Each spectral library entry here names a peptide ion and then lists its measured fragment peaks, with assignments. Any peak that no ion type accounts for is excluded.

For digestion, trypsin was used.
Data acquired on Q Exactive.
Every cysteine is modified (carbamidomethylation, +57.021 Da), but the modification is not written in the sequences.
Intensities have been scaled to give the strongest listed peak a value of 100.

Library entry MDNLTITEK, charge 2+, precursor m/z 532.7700
102.056=6 = imm(E),104.053=100 = imm(M),129.103=31 = y1-H2O,130.087=23 = y1-NH3,147.113=33 = y1
187.145=25 = internal-LT-CO,197.129=7 = internal-LT-H2O,200.140=11 = internal-NL-CO,203.103=6 = internal-TE-CO,213.087=3 = internal-TE-H2O
215.140=19 = internal-LT,219.080=19 = a2,228.135=15 = internal-NL,230.078=20 = internal-DN,231.099=8 = internal-TE
247.075=30 = b2,258.145=23 = y2-H2O,276.157=15 = y2,298.175=7 = internal-TIT-H2O,311.172=13 = internal-NLT-H2O
316.186=5 = internal-TIT,329.181=8 = internal-NLT,343.162=8 = internal-DNL,359.193=5 = y3-H2O,361.117=16 = b3
377.204=55 = y3,444.210=9 = internal-DNLT,490.288=24 = y4,591.335=27 = y5,704.416=8 = y6
818.457=11 = y7,933.484=13 = y8
ID confidence: very strong, 99%

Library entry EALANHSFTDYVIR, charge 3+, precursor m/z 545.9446
102.055=30 = a1,110.072=100 = imm(H),120.081=72 = imm(F),136.076=57 = imm(Y),173.092=37 = a2
175.120=66 = y1,183.078=8 = b2-H2O,201.087=11 = b2,251.103=7 = internal-DY-CO,271.176=11 = y2-NH3
279.098=9 = internal-DY,288.205=43 = y2,296.160=9 = b3-H2O,387.271=27 = y3,550.336=83 = y4
560.279=12 = y9-H2O(2+),618.310=12 = b6-H2O,665.362=13 = y5,766.400=12 = y6,913.483=17 = y7
982.516=9 = y8-H2O,1000.506=61 = y8
ID confidence: very strong, 99%

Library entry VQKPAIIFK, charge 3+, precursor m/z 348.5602
101.072=3 = imm(Q),101.108=3 = imm(K),120.081=98 = imm(F),129.103=100 = y1-H2O,130.087=23 = y1-NH3
147.113=37 = y1,200.139=2 = a2,228.135=4 = b2,276.172=5 = y2-H2O,282.182=34 = internal-PAI
294.182=23 = y2,297.194=2 = internal-KPA,395.267=8 = internal-PAII,407.267=10 = y3,410.276=2 = internal-KPAI
591.387=3 = y5,688.438=16 = y6
ID confidence: very strong, 99%